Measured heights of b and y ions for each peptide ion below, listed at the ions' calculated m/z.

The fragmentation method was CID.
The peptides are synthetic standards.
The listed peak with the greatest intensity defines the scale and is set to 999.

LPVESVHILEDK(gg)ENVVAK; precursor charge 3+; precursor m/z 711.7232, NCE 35
211.144 22 b2
218.150 44 y2
310.213 22 b3
317.218 67 y3
381.711 111 b7^2
438.253 200 b8^2
439.255 22 b4
451.259 67 y7^2
494.795 67 b9^2
508.772 89 y8^2
526.287 44 b5
530.330 133 y5
559.316 67 b10^2
573.293 67 y9^2
616.830 178 b11^2
625.356 89 b6
629.836 222 y10^2
659.372 133 y6
686.378 178 y11^2
737.899 111 b12^2
754.907 155 y12^2
762.414 133 b7
802.420 67 b13^2
804.441 89 y13^2
847.957 200 y14^2
859.441 44 b14^2
875.499 133 b8
901.510 155 y7
908.976 133 b15^2
912.479 666 y15^2
958.510 178 b16^2
962.013 999 y16^2
988.583 133 b9
994.028 133 b17^2
1010.539 133 y17^2
1016.537 133 y8
1117.625 22 b10
1145.580 111 y9
1232.652 44 b11
1258.664 67 y10

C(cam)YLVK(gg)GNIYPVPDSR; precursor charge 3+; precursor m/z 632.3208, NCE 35
262.151 100 y2
324.101 50 b2
335.680 130 y6^2
417.211 150 y7^2
418.210 10 b6^2
437.185 150 b3
474.231 160 y4
475.232 40 b7^2
531.774 130 b8^2
536.254 200 b4
559.285 40 y10^2
573.299 40 y5
613.305 260 b9^2
661.832 30 b10^2
670.352 999 y6
680.354 90 y11^2
711.366 40 b11^2
729.889 50 y12^2
778.392 40 b5
786.431 50 y13^2
817.406 20 b13^2
833.415 160 y7
835.413 30 b6
946.499 10 y8
949.456 20 b7
1062.540 60 b8
1225.603 60 b9

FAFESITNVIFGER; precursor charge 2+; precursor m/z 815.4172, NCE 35
361.183 120 y3
366.181 40 b3
468.251 20 y8^2
495.224 100 b4
508.251 360 y4
568.309 10 y10^2
582.256 80 b5
621.336 320 y5
632.830 50 y11^2
695.340 200 b6
706.364 360 y12^2
720.404 120 y6
741.883 30 y13^2
796.388 60 b7
834.447 240 y7
910.430 40 b8
935.495 999 y8
1009.499 110 b9
1048.579 240 y9
1122.583 120 b10
1135.611 310 y10
1264.653 110 y11
1269.651 50 b11
1411.722 20 y12
1455.715 50 b13

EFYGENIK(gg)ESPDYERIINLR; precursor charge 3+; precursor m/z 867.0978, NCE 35
277.118 10 b2
392.761 40 y6^2
402.246 10 y3
457.283 10 y7^2
515.330 20 y4
538.814 290 y8^2
596.328 30 y9^2
626.246 20 b5
628.414 20 y5
644.854 430 y10^2
656.296 20 b10^2
688.370 999 y11^2
740.289 20 b6
752.891 789 y12^2
784.515 20 y6
843.868 20 b13^2
853.373 30 b7
873.960 310 y13^2
930.502 120 y14^2
987.524 220 y15^2
1042.982 30 b16^2
1052.045 40 y16^2
1076.621 30 y8
1080.556 230 y17^2
1095.510 30 b8
1162.088 130 y18^2
1224.553 30 b9
1311.585 20 b10
1523.665 10 b12

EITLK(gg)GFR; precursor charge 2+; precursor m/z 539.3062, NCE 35
175.119 90 y1
243.134 100 b2
322.187 120 y2
344.182 60 b3
367.719 140 y5^2
379.209 999 y3
418.243 619 y6^2
457.266 170 b4
474.785 70 y7^2
621.347 450 y4
699.404 160 b5
734.431 160 y5
756.425 40 b6
835.478 519 y6
903.493 70 b7

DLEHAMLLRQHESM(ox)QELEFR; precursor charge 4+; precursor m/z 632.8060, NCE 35
229.118 80 b2
282.661 30 y4^2
322.187 649 y2
358.161 30 b3
403.213 30 b10^3
411.211 30 y6^2
451.230 310 y3
483.886 30 y11^3
484.729 80 y7^2
491.914 100 b12^3
495.220 70 b4
520.924 290 b13^3
528.245 110 y8^2
540.287 60 b9^2
564.314 999 y4
566.257 120 b5
569.936 330 b14^3
573.614 60 y13^3
592.766 20 y9^2
604.316 340 b10^2
611.309 60 y14^3
612.622 859 b15^3
654.989 20 y15^3
655.637 799 b16^3
661.296 10 y10^2
672.846 320 b11^2
678.668 330 y16^3
693.357 629 y5
697.297 60 b6
724.354 639 y17^3
725.325 210 y11^2
736.346 480 b18^3
737.367 470 b12^2
767.369 909 y18^3
780.883 200 b13^2
785.368 50 b19^3
803.376 60 y12^2
805.063 50 y19^3
810.381 50 b7
821.415 260 y6
854.401 240 b14^2
859.918 60 y13^2
916.460 30 y14^2
918.430 70 b15^2
923.466 20 b8
968.451 60 y7
981.980 60 y15^2
982.951 150 b16^2
1017.498 60 y16^2
1039.493 50 b17^2
1055.483 40 y8
1207.625 10 b10

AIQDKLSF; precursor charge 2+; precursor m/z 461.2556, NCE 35
166.086 220 y1
185.128 310 b2
253.118 160 y2
313.187 140 b3
366.202 20 y3
369.195 799 y6^2
378.716 50 b7^2
425.737 70 y7^2
428.214 40 b4
494.297 40 y4
556.309 50 b5
609.324 400 y5
669.393 170 b6
737.383 999 y6
756.425 340 b7

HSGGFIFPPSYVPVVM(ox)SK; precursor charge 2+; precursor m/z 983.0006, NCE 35
381.180 31 y3
480.249 31 y4
486.210 52 b5
561.797 10 y10^2
579.317 10 y5
599.294 166 b6
610.323 21 y11^2
676.370 281 y6
740.399 21 y13^2
746.362 759 b7
775.438 52 y7
843.415 52 b8
866.432 21 b16^2
870.955 21 y16^2
914.471 42 y17^2
938.502 31 y8
940.468 10 b9
1027.500 21 b10
1122.586 52 y10
1190.563 42 b11
1219.639 999 y11
1289.631 312 b12
1366.708 302 y12
1479.792 42 y13
1485.753 52 b14
1584.821 52 b15
1626.860 10 y14
1740.903 62 y16

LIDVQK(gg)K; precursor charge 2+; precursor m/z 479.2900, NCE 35
227.175 200 b2
342.202 120 b3
366.206 30 y5^2
389.251 50 y2
422.748 120 y6^2
441.271 50 b4
517.309 140 y3
569.329 20 b5
616.378 120 y4
731.405 999 y5
811.467 30 b6
844.489 30 y6

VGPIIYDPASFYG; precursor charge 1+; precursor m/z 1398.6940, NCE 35
473.203 10 y4
480.318 50 b5
544.240 50 y5
641.293 519 y6
643.381 90 b6
756.320 160 y7
758.408 529 b7
919.383 110 y8
926.498 260 b9
1013.530 240 b10
1032.467 90 y9
1160.599 999 b11
1242.604 290 y11
1299.626 30 y12
1323.662 929 b12

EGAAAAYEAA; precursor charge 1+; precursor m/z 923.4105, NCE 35
400.183 20 b5
453.198 260 y4
471.220 70 b6
524.235 40 y5
595.272 40 y6
634.283 180 b7
666.309 20 y7
737.346 20 y8
763.326 519 b8
834.363 999 b9